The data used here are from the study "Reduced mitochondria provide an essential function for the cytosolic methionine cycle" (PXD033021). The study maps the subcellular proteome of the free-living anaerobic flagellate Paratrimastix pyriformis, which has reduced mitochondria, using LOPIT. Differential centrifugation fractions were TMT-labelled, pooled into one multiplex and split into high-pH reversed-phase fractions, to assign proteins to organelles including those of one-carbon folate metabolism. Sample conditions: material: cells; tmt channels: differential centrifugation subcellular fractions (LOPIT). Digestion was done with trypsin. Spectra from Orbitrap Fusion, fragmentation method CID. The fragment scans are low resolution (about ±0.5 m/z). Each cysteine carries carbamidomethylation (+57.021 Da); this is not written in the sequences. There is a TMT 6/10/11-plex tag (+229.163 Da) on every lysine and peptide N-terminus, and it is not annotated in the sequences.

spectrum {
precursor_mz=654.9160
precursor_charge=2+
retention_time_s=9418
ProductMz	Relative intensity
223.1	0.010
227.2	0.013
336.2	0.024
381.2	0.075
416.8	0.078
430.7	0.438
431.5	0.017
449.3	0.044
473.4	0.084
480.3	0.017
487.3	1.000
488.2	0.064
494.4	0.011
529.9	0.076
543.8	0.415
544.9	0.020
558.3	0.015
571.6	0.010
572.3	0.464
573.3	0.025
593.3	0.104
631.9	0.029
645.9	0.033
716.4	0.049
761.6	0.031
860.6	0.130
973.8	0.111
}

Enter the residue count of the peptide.
Number of residues: 10.

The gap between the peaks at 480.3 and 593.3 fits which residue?
The gap is 113.0, which matches leucine or isoleucine (L/I), residue mass 113.1.

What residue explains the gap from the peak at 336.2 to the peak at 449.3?
The gap equals 113.1 and corresponds to leucine or isoleucine (L/I), which has a residue mass of 113.1.

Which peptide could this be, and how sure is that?
LHLPAVLLGF (99%)

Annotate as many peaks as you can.
- y2+, 223.1
- y3+, 336.2
- b5++, 381.2
- b6++, 430.7
- y4+, 449.3
- b2+, 480.3
- b7++, 487.3
- b8++, 543.8
- b9++, 572.3
- b3+, 593.3
- parent-H2O++, 645.9
- y7+, 716.4
- b5+, 761.6
- b6+, 860.6
- b7+, 973.8

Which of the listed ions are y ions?
y2, y3, y4 and y7.

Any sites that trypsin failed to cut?
No, none.